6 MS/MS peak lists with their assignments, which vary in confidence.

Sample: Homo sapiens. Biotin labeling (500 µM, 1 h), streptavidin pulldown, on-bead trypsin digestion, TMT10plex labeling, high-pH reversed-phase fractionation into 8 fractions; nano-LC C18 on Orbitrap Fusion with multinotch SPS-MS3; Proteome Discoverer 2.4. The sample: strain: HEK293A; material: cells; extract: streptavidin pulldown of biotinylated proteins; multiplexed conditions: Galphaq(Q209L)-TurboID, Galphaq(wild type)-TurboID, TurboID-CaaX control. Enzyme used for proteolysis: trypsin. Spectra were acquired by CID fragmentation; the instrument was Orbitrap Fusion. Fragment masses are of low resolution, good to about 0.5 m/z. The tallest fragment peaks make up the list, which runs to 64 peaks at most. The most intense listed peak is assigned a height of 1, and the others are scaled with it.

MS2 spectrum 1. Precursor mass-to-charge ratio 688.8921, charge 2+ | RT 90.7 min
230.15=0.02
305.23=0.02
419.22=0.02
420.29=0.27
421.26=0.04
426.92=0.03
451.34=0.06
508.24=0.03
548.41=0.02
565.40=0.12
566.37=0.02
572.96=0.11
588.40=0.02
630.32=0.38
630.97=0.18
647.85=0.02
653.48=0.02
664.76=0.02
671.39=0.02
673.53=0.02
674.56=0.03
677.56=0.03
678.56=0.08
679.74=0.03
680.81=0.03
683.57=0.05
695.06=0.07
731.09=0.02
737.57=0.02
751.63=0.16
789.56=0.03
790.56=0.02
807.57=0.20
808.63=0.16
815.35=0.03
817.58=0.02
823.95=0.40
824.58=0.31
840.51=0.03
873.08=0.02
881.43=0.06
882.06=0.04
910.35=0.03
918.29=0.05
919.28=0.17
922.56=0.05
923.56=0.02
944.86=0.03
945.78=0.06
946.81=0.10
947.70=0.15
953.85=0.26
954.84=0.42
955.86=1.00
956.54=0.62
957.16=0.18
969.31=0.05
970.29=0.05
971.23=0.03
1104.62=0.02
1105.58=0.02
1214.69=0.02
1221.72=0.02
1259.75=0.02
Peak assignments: no assignments
First choice: unknown

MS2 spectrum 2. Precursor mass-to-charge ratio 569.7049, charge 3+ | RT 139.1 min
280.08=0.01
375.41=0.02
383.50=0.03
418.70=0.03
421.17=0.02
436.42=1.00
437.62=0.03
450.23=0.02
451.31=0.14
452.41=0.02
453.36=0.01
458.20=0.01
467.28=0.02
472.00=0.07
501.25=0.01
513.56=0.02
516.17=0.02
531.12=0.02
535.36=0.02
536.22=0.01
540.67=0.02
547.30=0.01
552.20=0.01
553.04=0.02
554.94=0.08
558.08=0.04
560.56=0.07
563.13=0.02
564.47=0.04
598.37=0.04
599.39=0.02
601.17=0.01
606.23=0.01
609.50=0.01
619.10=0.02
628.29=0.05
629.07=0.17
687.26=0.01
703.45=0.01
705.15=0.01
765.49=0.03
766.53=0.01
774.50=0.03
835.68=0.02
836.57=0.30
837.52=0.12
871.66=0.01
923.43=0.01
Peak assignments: 451.31 = y1 +K(+304.21); 564.47 = y2 +I; 774.50 = y4 +PI; 436.42 = y5++ +P; 472.00 = y6++ +A; 765.49 = b4; 836.57 = b5 +A; 418.70 = b5++; 467.28 = b6++ +P; 629.07 = b9++ +PII; 554.94 = y8-H2O++; 452.41 = y1 isotope; 766.53 = b4 isotope; 837.52 = b5 isotope
First choice: (+304.21)-YLAIAPPIIK(+304.21) (confidence 0.85); alternatively anything else (confidence 0.15)
Calculated mass: 1706.0992 Da; Precursor error: -3.7 ppm

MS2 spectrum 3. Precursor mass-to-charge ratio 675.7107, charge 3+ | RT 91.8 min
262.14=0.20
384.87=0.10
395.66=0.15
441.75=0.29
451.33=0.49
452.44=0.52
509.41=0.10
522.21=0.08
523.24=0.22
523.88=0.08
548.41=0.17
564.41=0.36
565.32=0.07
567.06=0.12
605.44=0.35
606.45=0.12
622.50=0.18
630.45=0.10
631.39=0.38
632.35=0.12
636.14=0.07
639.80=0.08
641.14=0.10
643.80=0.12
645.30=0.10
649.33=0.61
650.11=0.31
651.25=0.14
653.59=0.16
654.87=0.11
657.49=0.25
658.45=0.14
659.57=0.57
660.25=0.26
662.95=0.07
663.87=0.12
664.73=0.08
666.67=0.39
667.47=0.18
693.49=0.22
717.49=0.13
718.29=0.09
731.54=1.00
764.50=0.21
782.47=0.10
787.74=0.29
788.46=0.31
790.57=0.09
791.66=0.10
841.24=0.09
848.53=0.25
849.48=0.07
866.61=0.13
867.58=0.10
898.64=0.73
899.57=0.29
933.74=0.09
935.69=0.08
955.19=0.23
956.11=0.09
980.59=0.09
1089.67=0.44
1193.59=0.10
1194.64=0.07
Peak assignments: 451.33 = y1 +K(+304.21); 564.41 = y2 +I; 693.49 = y3 +E; 764.50 = y4 +A; 980.59 = y6 +SE; 384.87 = b4++; 441.75 = b5++ +N; 523.24 = b6++ +Y; 567.06 = b7++ +S; 666.67 = b9++ +EA; 731.54 = b10++ +E; 622.50 = b8-H2O++; 631.39 = b3 or b8++; 565.32 = y2 isotope
First choice: (+304.21)-NIVHNYSEAEIK(+304.21) (confidence 0.98)
Calculated mass: 2024.1188 Da; Precursor error: -4.2 ppm

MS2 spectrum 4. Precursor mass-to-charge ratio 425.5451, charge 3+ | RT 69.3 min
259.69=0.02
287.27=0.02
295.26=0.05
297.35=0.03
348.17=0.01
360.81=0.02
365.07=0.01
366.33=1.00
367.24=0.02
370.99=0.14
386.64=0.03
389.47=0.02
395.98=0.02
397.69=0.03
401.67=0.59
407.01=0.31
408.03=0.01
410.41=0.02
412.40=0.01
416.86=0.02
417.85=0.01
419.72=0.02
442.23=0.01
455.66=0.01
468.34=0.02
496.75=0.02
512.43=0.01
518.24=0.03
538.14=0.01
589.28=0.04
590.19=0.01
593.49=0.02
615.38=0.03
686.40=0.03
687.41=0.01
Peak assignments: no assignments
First choice: no reliable match

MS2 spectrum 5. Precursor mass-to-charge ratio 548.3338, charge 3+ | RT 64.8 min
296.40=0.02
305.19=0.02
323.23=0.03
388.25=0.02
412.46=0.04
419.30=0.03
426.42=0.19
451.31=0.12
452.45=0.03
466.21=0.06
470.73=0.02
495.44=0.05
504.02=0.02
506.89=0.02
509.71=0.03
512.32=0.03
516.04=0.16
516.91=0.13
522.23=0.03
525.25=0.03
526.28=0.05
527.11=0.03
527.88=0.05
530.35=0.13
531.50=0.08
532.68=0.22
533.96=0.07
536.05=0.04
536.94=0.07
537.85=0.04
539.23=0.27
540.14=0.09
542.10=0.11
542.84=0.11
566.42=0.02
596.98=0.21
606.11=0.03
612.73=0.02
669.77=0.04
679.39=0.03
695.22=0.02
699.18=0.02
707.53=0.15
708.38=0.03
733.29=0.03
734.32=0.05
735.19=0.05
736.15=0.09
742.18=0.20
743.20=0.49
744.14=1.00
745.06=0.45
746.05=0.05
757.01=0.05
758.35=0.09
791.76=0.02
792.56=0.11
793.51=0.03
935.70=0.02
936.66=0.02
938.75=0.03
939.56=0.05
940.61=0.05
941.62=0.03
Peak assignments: no assignments
First choice: not identified

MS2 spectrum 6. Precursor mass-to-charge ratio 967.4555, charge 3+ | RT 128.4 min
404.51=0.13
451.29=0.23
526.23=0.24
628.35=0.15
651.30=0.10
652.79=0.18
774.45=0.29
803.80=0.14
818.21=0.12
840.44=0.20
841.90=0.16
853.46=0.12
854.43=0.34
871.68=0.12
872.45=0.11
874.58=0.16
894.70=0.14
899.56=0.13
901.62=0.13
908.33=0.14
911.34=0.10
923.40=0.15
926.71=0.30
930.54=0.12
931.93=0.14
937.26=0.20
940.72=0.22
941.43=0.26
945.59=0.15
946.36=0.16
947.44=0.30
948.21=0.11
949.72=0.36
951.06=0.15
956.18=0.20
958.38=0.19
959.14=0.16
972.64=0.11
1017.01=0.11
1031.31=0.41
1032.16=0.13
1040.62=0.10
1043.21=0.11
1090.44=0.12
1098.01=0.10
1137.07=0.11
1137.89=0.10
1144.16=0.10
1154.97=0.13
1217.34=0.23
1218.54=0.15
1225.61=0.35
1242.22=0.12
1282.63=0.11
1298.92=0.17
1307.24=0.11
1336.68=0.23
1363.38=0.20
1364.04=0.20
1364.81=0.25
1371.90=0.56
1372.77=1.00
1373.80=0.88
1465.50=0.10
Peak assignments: 451.29 = y3 +LYR; 651.30 = y5 +AE; 404.51 = y6++ +R; 526.23 = y8++ +ED; 1031.31 = y16++; 1137.07 = y18++ +PD; 628.35 = b2 +(+304.21)-YC(+57.02); 840.44 = b4 +PD; 1225.61 = b17++; 1364.04 = b19++ +LY; 803.80 = y12++ or b10++
First choice: (+304.21)-YC(+57.02)PDNLEVYFEDEDRAELYR (confidence 0.75); alternatively anything else (confidence 0.25)